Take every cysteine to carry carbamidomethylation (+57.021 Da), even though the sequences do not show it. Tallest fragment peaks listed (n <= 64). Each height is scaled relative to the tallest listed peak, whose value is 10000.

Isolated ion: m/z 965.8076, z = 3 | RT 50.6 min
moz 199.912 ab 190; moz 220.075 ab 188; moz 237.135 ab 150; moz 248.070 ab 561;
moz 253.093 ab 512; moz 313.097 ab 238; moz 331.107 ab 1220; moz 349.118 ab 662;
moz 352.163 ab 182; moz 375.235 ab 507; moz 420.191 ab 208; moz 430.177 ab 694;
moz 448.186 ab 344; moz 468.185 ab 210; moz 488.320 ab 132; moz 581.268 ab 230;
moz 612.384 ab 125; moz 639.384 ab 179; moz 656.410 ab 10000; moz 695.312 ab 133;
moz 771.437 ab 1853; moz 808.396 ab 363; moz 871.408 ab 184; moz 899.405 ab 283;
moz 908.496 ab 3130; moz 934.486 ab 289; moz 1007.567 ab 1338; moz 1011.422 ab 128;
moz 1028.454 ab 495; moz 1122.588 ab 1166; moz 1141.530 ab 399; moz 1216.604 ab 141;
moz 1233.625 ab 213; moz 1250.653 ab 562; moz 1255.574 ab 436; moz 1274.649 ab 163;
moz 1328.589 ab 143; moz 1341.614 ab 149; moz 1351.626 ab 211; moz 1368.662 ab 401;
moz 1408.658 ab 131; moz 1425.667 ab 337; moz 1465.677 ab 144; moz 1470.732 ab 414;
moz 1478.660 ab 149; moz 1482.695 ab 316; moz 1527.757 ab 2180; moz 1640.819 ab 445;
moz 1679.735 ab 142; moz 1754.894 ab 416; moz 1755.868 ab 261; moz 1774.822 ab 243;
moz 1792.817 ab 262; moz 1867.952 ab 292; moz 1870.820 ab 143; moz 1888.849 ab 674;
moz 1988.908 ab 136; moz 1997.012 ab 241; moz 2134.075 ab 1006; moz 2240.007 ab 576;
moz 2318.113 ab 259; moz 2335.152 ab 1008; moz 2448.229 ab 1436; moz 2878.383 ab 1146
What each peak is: 375.235 is y3 +TVR, 488.320 is y4 +I, 656.410 is y6 +PA, 771.437 is y7 +D, 908.496 is y8 +H, 1007.567 is y9 +V, 1122.588 is y10 +D, 1250.653 is y11 +Q, 1470.732 is y13 +GY, 1527.757 is y14 +G, 1754.894 is y16 +NL, 1867.952 is y17 +L, 934.486 is y17++, 1997.012 is y18 +E, 2134.075 is y19 +H, 2335.152 is y21 +SN, 2448.229 is y22 +L, 248.070 is b2 +CS, 349.118 is b3 +T, 448.186 is b4 +V, 899.405 is b8, 1028.454 is b9 +E, 1141.530 is b10 +L, 1255.574 is b11 +N, 1368.662 is b12 +L, 1425.667 is b13 +G, 1482.695 is b14 +G, 1888.849 is b17 +YQD, 2240.007 is b20 +VHD, 639.384 is y6-NH3, 1233.625 is y11-NH3, 2318.113 is y21-NH3, 331.107 is b3-H2O, 430.177 is b4-H2O, 1011.422 is b9-NH3, 1351.626 is b12-NH3, 1408.658 is b13-NH3, 1465.677 is b14-NH3, 220.075 is a2, 420.191 is a4, 871.408 is a8, 237.135 is VH internal, 253.093 is HD internal, 352.163 is DVH internal, 468.185 is SNHE internal
Peptide call: CSTVLSNHELNLGGYQDVHDPAITVR
Chance of being right: 99%
Theoretical neutral mass: 2894.3981 Da
Precursor mass error: +1.0 ppm
Intensity explained: 88%
Backbone bonds with an ion: 20 of 25
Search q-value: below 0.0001
Protein: Isoleucine--tRNA ligase (ileS, A0AAE6ITW3)
Location: 185-210
Observed mass: 2894.401 Da

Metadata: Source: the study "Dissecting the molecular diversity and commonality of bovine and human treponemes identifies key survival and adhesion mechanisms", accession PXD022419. Conditions of this sample: organism: Treponema phagedenis; material: cell pellet. Digest: trypsin. Measurements were performed with Q Exactive as the instrument.